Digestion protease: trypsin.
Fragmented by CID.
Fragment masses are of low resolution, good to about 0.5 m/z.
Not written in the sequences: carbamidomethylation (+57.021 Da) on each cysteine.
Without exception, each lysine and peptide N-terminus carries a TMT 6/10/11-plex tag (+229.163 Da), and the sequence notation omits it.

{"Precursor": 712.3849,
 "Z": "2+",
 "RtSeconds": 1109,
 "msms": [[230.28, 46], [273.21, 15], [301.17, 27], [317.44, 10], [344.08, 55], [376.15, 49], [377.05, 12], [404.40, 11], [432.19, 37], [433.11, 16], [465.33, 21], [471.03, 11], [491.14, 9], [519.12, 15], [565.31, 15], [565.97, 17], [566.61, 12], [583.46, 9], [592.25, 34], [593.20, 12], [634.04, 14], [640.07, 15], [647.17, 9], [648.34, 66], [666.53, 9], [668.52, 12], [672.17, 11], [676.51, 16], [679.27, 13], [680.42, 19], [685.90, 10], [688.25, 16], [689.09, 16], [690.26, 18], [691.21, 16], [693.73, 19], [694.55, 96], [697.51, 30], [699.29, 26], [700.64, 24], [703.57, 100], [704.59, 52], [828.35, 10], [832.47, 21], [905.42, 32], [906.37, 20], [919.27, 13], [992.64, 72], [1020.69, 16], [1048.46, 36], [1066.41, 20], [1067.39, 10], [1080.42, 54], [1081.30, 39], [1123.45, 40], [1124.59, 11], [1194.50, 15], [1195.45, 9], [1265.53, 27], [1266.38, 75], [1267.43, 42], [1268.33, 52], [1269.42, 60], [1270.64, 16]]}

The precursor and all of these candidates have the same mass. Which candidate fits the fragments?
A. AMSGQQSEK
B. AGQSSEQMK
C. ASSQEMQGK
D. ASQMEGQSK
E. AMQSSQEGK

A: AMSGQQSEK. Per candidate, the matched b and y ions number 12 for A, 5 for B, 6 for C, 7 for D and 9 for E.

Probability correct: 99%
Fragment annotation: prec-H2O++ = 703.57; y7 = 992.64; y1 = 376.15; y8 = 1123.45; b2 = 432.19; b8 = 1048.46; y3 = 592.25; y6 = 905.42; b1 = 301.17; b6 = 832.47; y6 iso1 = 906.37; b3 = 519.12; a1 = 273.21; b7 = 919.27; y3 iso1 = 593.20; y1 iso1 = 377.05; a2 = 404.40; y8 iso1 = 1124.59; a3 = 491.14